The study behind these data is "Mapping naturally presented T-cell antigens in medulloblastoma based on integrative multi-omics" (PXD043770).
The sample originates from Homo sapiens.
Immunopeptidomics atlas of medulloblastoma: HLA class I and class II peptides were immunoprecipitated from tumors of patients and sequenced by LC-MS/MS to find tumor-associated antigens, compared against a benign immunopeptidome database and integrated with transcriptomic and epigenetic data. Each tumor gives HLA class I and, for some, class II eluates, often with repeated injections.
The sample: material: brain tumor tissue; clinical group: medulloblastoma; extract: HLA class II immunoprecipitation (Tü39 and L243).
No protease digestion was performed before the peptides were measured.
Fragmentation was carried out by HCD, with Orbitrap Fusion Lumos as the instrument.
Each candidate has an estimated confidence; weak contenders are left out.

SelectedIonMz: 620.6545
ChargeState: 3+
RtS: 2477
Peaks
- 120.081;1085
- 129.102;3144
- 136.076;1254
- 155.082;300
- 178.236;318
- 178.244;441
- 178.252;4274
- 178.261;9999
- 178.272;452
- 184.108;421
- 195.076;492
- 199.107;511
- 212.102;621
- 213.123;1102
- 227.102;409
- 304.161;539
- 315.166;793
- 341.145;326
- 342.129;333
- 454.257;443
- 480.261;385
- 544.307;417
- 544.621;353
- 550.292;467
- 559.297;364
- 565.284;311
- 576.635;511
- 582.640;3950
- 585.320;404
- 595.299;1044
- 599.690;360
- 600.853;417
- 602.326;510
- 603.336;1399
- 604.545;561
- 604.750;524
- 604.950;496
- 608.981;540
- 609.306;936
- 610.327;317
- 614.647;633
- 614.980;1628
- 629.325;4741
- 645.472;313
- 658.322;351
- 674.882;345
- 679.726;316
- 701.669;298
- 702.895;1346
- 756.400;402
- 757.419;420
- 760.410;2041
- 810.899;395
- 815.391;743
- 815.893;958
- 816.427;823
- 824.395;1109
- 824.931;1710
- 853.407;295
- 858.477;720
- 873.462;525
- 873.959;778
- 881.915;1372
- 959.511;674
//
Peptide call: NPEDGFIKTTKPLDRE
Chance of being right: 99%
PTMs: none
Molecular formula: C81H130N22O28
Calculated mass: 1858.9425 Da
Intensity explained: 38%
Cleavages seen: 10 of 15
Protein's organism: Homo sapiens
Precursor neutral mass: 1858.942 Da
Order taken from the database: G5-F6, P12-D14, R15-E16
Fragment assignments: 120.081 is imm F, 184.108 is a2, 195.076 is b2-NH3, 212.102 is b2, 304.161 is y2, 315.166 is y5++, 341.145 is b3, 342.129 is internal PED, 480.261 is y8++, 544.307 is y9++, 550.292 is y14+++, 582.640 is y15+++, 600.853 is y10++, 614.647 is prec-H2O+++, 614.980 is prec-NH3+++, 629.325 is y5, 702.895 is y12++, 757.419 is y6, 760.410 is y13++, 824.931 is y14++, 873.462 is y15++, 873.959 is y15++ M+1, 959.511 is y8